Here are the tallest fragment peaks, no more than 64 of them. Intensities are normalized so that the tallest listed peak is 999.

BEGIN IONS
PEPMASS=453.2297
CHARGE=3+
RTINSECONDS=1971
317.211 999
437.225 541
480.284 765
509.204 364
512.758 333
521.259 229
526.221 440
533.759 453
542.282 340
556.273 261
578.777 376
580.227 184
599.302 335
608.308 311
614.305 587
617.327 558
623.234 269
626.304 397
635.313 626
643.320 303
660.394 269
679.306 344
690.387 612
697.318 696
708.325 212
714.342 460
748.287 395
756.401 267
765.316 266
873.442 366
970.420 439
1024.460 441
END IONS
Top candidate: no confident match
Measured neutral mass: 1356.667 Da

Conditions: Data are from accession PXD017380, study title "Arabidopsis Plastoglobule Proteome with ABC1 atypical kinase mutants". Organism of origin: Arabidopsis thaliana. Conditions of this sample: strain: Col-0; time: 2.5 weeks growth; medium: soil, 16 hour photoperiod. The digestion used trypsin. Mass spectrometer used: Q Exactive.